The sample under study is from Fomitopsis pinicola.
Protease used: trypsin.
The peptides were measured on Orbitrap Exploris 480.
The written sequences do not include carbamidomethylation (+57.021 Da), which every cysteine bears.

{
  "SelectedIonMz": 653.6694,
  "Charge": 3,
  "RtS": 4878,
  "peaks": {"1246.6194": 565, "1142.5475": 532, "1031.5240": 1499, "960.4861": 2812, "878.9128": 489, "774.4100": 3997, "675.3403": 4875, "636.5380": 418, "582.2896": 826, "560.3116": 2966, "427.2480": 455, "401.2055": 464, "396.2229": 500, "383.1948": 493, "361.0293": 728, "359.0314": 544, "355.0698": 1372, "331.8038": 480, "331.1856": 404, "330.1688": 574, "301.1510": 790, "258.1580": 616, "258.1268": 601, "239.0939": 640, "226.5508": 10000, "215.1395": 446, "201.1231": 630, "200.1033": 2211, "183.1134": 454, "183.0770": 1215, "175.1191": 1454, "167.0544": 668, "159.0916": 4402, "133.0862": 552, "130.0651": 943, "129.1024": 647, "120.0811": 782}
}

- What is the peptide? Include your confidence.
  AQTIDAISQAWVDGQSLR
Estimated confidence: almost certain, 99%

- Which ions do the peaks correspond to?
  [(675.3403, "y6"), (159.0916, "immonium W"), (774.4100, "y7"), (560.3116, "y5"), (960.4861, "y8"), (200.1033, "b2"), (1031.5240, "y9"), (175.1191, "y1"), (183.0770, "b2-NH3"), (582.2896, "b6-H2O"), (301.1510, "b3"), (201.1231, "internal IS"), (1246.6194, "y11"), (1142.5475, "y10-NH3"), (396.2229, "b4-H2O"), (401.2055, "internal TIDA"), (183.1134, "internal IS-H2O"), (215.1395, "internal TI")]

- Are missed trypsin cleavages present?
  No missed sites.

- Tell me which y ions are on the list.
  y1, y5, y6, y7, y8, y9 and y11.